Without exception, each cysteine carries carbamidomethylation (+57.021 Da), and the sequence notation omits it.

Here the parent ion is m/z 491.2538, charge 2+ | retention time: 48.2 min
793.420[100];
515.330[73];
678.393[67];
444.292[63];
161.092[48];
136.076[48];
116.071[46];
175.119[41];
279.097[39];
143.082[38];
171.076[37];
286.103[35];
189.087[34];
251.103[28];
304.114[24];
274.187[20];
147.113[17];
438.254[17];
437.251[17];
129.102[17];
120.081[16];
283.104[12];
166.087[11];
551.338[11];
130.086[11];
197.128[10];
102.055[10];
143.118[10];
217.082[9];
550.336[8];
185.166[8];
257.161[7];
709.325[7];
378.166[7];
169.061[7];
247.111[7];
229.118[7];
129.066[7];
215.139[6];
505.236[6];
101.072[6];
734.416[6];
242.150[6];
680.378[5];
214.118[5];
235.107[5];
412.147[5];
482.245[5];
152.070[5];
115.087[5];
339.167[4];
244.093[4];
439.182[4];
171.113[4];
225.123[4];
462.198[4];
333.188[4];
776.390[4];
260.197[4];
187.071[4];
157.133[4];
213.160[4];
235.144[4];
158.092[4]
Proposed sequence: STDYAGLVR, 0.99
Calculated mass: 980.4927 Da
Matched intensity: 67%
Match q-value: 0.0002
From protein: Ubiquitin-like protease family profile domain-containing protein (AXG93_412s1150, A0A176VQU3)
Taxon: Marchantia polymorpha
Neutral mass: 980.493 Da
Stretches of unproven order: S1-T2, G6-L7
Assignments:
- 175.119: y(1)
- 274.187: y(2)
- 444.292: y(4)
- 515.330: y(5)
- 678.393: y(6)
- 793.420: y(7)
- 189.087: b(2)
- 304.114: b(3)
- 158.092: y(1)-NH3
- 257.161: y(2)-NH3
- 776.390: y(7)-NH3
- 171.076: b(2)-H2O
- 286.103: b(3)-H2O
- 161.092: a(2)
- 482.245: prec-H2O 2+
- 101.072: int. AG-CO
- 129.066: int. AG
- 143.118: int. GL-CO
- 171.113: int. GL
- 185.166: int. LV-CO
- 213.160: int. LV
- 217.082: int. TD
- 235.107: int. YA
- 242.150: int. AGL
- 251.103: int. DY-CO
- 279.097: int. DY
- 136.076: Imm-Y

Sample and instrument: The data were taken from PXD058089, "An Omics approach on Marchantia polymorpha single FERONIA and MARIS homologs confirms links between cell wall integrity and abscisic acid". Species: Marchantia polymorpha. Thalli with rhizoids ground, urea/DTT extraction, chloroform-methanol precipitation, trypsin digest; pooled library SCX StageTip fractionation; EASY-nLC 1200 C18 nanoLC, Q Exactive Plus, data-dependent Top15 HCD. Experimental condition: run type: fraction series; material: thallus with rhizoids; pooled conditions: Tak-1, Tak-2, Mpfer-1, Mpmri-1; extract: strong cation exchange fractionation; fraction: SCX fraction 6. Cleavage enzyme: trypsin. Setup: Q Exactive Plus, HCD.